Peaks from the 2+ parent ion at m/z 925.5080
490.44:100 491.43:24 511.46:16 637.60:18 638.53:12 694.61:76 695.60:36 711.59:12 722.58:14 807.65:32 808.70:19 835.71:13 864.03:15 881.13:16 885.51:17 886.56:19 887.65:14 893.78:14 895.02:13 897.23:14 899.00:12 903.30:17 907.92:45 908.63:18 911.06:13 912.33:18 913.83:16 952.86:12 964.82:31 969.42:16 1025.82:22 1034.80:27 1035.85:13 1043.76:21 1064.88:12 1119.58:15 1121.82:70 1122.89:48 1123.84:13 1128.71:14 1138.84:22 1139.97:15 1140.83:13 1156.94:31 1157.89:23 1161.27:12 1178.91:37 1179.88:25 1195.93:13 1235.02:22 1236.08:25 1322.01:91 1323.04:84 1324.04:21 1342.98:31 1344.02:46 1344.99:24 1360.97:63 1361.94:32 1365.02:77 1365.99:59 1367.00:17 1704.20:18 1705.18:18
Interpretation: ESVNVSLSNLLGFPFVK
Confidence in the match: 99%
PTMs: none
Formula: C86H136N20O25
Precursor mass error: +1.6 ppm
Bond coverage: 8 of 16
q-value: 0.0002
Protein match: Carbonic anhydrase (SELMODRAFT_95906, D8RL10)
Measured neutral mass: 1849.001 Da
Residues the ladder does not order: E1-V5, N9-L10, P14-K17
Assignments: y4 490.44 | y5 +F 637.60 | y6 +G 694.61 | y7 +L 807.65 | y9 +NL 1034.80 | y10 +S 1121.82 | y11 +L 1235.02 | y12 +S 1322.01 | b10 1043.76 | b11 +L 1156.94 | b13 +GF 1360.97 | b5-H2O 511.46 | b7-H2O 711.59 | b10-H2O 1025.82 | b11-H2O 1138.84 | b12-H2O 1195.93 | b13-H2O 1342.98 | b16 or y16-NH3 1704.20 | y4+i 491.43 | y6+i 695.60 | y7+i 808.70 | y9+i 1035.85 | y10+i 1122.89 | b11-H2O+i 1139.97 | b11+i 1157.89 | y12+i 1323.04 | b13+i 1361.94

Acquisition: Taxonomy: Selaginella moellendorffii. Native extract in Tris/NaCl/NP40 buffer; SEC or triple-column ion exchange (PolyWax, PolyWax, PolyCAT) HPLC fractionation; SP3 or ultrafiltration buffer exchange, reduction/alkylation, trypsin digest, C18 desalting; 75 min data-dependent LC-MS/MS on Orbitrap Fusion/Lumos. Sample details: run type: fraction series; material: green tissue; extract: native protein extract, size exclusion chromatography; fraction: SEC fraction 04. Digestion enzyme: trypsin. Mass spectrometer used: Orbitrap Fusion Lumos. The fragment scans are low resolution (about ±0.5 m/z).